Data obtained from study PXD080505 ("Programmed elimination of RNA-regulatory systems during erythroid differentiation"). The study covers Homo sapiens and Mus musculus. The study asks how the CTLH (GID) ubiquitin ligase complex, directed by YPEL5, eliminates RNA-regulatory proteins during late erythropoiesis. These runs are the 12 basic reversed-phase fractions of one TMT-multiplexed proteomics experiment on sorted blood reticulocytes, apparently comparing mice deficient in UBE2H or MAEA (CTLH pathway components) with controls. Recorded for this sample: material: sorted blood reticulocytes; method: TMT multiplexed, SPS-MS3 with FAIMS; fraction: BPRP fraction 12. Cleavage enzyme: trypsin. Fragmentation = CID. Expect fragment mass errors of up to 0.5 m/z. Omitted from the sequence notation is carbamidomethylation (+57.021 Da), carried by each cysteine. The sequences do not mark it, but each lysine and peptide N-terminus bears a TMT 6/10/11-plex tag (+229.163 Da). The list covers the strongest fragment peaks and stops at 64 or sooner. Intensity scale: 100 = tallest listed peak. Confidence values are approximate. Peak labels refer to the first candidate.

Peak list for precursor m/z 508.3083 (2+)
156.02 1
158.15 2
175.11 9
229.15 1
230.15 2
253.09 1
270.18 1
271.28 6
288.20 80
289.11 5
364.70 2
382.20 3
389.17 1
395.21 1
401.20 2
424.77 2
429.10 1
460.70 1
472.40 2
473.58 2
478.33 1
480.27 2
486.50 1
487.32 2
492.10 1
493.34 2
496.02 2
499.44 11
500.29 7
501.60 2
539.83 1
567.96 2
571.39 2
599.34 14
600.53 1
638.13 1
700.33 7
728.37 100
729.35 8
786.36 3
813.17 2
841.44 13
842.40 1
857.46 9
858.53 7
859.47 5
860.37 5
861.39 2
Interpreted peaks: 175.11 = y1, 271.28 = y2-NH3, 288.20 = y2, 401.20 = b2, 499.44 = precursor-H2O 2+, 500.29 = b3, 599.34 = b4, 600.53 = b4 isotope, 700.33 = a5, 728.37 = b5, 841.44 = b6, 842.40 = b6 isotope
Sequence: GNVVELR, 99%
Chemical formula: C41[13C]4H79N12[15N]O13 | Calculated mass: 1014.6025 Da | Share of listed intensity explained: 75% | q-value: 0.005 | Measured neutral mass: 1014.602 Da | Residues whose order the peaks leave open: G1-N2